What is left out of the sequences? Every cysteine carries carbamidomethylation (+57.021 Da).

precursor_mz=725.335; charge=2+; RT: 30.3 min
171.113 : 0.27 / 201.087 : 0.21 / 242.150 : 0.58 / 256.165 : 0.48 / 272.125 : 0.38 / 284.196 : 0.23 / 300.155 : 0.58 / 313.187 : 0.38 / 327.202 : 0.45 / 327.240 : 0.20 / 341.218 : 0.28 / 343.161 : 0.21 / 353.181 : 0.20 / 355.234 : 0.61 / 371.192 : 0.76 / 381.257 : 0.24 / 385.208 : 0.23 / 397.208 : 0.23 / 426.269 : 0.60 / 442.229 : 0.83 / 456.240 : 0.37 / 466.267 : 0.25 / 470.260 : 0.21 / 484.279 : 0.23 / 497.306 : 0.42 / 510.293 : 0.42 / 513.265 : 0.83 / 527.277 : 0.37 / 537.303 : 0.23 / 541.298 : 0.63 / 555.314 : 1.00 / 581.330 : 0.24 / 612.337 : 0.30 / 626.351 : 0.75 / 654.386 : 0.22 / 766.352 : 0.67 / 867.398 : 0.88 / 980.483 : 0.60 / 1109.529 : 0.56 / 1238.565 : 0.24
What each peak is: 766.352 (y(7)) | 867.398 (y(8) +T) | 980.483 (y(9) +L) | 1109.529 (y(10) +E) | 1238.565 (y(11) +E)
Proposed sequence: NPEELTGNTTMSR
Confidence: probable
Other contenders: none found
Theoretical neutral mass: 1448.6566 Da; Share of listed intensity explained: 17%; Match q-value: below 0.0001; Precursor neutral mass: 1448.655 Da; Order taken from the database: N1-P2, G7-R13

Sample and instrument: Species sampled: Moorella thermoacetica ATCC 39073. Proteomics of the Moorella thermoacetica-CdS photosynthetic biohybrid system, aiming to clarify electron transport, CO2 fixation and energy production. Recorded for this sample: strain: ATCC 39073. Peptides were produced with trypsin as the protease. Recorded with HCD fragmentation (instrument: Orbitrap Fusion Lumos).